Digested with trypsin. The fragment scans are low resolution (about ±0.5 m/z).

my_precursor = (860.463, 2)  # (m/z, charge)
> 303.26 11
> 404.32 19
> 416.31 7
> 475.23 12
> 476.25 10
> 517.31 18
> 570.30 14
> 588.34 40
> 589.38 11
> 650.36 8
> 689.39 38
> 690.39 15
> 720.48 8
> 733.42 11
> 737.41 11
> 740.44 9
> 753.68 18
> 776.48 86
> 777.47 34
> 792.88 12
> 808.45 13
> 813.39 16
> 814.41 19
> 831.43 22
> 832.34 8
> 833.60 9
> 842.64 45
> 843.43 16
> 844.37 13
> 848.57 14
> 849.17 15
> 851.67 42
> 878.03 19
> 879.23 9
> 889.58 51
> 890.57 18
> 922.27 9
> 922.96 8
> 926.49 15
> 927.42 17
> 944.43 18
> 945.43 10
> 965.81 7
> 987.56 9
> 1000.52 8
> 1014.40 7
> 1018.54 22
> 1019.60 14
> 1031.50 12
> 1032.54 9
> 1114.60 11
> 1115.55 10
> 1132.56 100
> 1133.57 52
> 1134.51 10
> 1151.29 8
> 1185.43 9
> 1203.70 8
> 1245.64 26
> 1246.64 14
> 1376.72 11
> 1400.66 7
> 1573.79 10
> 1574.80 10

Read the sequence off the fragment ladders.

Precursor: m/z 860.463; charge: 2+; neutral mass: 1718.911 Da.

Series: y; read from: C-terminus; start: water plus a proton (19.018):
y ion 303.26: +284.24 = a gap that may be F + H, or H + M(+15.99), or K/Q + R (this step gives no order)
y ion 404.32: +101.06 = T
y ion 517.31: +112.99 = L/I
y ion 588.34: +71.03 = A
y ion 689.39: +101.05 = T
y ion 776.48: +87.09 = S
y ion 889.58: +113.10 = L/I
y ion 1018.54: +128.96 = E
y ion 1132.56: +114.02 = N
y ion 1245.64: +113.08 = L/I
y ion 1376.72: +131.08 = M
The last y ion falls 343.20 short of MH+, which corresponds to a gap that this step does not resolve

Take a proton (1.007) as the start and read the b series from the N-terminus:
b ion 475.23: +474.22 = a gap that this step does not resolve
b ion 831.43: +356.20 = a gap that this step does not resolve
b ion 944.43: +113.00 = L/I
b ion 1031.50: +87.07 = S
b ion 1203.70: +172.20 = a gap that may be A + T, or D + G (this step gives no order)
b ion 1573.79: +370.09 = a gap that this step does not resolve
Remainder from the last b ion to MH+ minus water: 128.12 = K/Q

Between the cleavages of b 1573.79 and y 303.26, by the precursor mass: 156.12 = a gap that may be R, or G + V (this step gives no order)

Sequence with mass gaps: (343.20 Da)MLNELSTALT(156.12 Da)(K/Q). Read L as L or I.

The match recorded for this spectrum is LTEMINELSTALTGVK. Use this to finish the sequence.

LTE accounts for the 343.20 gap (calc. 343.174).
GV accounts for the 156.12 gap (calc. 156.090).
The whole peptide comes to 1718.912 Da, against 1718.911 measured.

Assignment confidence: 99%
Fragment ions:
303.26 → y(3)
404.32 → y(4)
517.31 → y(5)
588.34 → y(6)
689.39 → y(7)
776.48 → y(8)
889.58 → y(9)
1018.54 → y(10)
1132.56 → y(11)
1245.64 → y(12)
1376.72 → y(13)
475.23 → b(4)
831.43 → b(7)
944.43 → b(8)
1031.50 → b(9)
1203.70 → b(11)
1573.79 → b(15)
1000.52 → y(10)-H2O
813.39 → b(7)-H2O
814.41 → b(7)-NH3
926.49 → b(8)-H2O
927.42 → b(8)-NH3
1014.40 → b(9)-NH3
1400.66 → b(13)-NH3
570.30 → b(5)-H2O or y(6)-H2O
1114.60 → y(11)-H2O or b(10)-H2O
851.67 → prec-H2O^2+
589.38 → y(6) isotope
690.39 → y(7) isotope
777.47 → y(8) isotope
832.34 → b(7) isotope
890.57 → y(9) isotope
945.43 → b(8) isotope
1019.60 → y(10) isotope
1032.54 → b(9) isotope
1133.57 → y(11) isotope
1246.64 → y(12) isotope
1574.80 → b(15) isotope